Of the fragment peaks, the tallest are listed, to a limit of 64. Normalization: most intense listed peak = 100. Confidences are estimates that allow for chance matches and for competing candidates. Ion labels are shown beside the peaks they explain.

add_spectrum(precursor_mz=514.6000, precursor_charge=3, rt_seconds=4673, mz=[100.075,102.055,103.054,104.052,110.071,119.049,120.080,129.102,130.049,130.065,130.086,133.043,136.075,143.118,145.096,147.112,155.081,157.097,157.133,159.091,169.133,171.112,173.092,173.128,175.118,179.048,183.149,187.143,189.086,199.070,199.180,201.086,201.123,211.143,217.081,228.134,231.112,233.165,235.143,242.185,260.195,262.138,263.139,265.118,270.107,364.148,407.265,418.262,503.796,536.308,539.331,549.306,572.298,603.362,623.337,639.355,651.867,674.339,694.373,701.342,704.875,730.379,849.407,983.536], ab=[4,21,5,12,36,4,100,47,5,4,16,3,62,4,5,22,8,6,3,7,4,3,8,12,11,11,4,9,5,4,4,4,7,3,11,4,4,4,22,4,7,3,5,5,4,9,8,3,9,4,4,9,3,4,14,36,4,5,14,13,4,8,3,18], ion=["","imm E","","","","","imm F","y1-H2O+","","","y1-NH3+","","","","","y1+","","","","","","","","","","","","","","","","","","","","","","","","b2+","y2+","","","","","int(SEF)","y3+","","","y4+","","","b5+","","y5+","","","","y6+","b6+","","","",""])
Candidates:
- KLNSEEFASEFLK	99%
Modified residues: none | Calculated monoisotopic mass: 1540.7773 Da | Mass error: +0.5 ppm | Backbone bonds with an ion: 9 of 12 | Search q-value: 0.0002 | Precursor neutral mass: 1540.778 Da | Residues whose order the peaks leave open: K1-L2, N3-E5

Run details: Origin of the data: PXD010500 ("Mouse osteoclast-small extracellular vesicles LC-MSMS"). The sample was obtained from Mus musculus. Sample details: strain: RAW264.7; material: small extracellular vesicles from maturing osteoclasts; treatment: RANKL 100 ng/mL and M-CSF 10 ng/mL; medium: alpha-MEM with 10% FBS; extract: 100,000 g pellet, tryptic digest. Peptides were generated by digestion with trypsin. The measurements were made on Q Exactive.